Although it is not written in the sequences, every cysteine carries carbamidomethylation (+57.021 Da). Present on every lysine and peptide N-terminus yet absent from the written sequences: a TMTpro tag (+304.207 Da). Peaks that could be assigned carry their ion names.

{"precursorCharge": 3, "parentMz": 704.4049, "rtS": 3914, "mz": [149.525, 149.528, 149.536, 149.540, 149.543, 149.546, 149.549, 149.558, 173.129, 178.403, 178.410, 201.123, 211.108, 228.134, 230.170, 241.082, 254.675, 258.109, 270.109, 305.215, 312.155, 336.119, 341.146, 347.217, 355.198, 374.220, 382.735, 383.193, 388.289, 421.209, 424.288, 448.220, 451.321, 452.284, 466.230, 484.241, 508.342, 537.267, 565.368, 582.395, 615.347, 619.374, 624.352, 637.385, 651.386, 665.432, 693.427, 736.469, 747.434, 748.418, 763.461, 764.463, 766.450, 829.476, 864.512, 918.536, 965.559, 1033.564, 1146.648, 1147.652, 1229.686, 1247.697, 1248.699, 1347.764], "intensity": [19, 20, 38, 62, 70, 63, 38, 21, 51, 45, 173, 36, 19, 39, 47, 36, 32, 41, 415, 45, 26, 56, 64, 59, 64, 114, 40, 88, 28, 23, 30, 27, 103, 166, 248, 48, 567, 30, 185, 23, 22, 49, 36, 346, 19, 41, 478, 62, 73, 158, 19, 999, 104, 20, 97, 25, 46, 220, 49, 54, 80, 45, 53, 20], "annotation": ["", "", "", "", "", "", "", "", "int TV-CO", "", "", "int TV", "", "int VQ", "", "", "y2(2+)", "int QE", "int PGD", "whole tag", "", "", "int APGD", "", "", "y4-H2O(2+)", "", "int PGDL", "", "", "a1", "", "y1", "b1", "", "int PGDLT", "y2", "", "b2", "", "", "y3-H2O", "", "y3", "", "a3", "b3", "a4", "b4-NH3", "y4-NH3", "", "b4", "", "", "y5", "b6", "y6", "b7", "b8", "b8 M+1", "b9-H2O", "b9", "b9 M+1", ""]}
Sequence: FLQAPGDLTVQEGK (prob. 0.99)
Modifications: only the fixed ones
Molecular formula: C83[13C]14H157N19[15N]4O28
Calculated mass: 2110.1920 Da
Bonds covered: 11 of 13
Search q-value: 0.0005
From protein: Palladin (PALLD, Q8WX93)
Residues: 1137-1150
Protein's organism: Homo sapiens
Measured neutral mass: 2110.193 Da
Order not shown by the fragments: P5-G6, V10-Q11

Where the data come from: This one is from Homo sapiens. The sample: strain: HCT116; material: cell lysate; extract: soluble fraction after 48-58 °C heat gradient; multiplexed treatments: water control, O-acetyl-ADP-ribose, ADP-ribose, nicotinamide, NAD, AMP (1 mM each). The sample was digested using trypsin. Instrument: Orbitrap Fusion Lumos, HCD.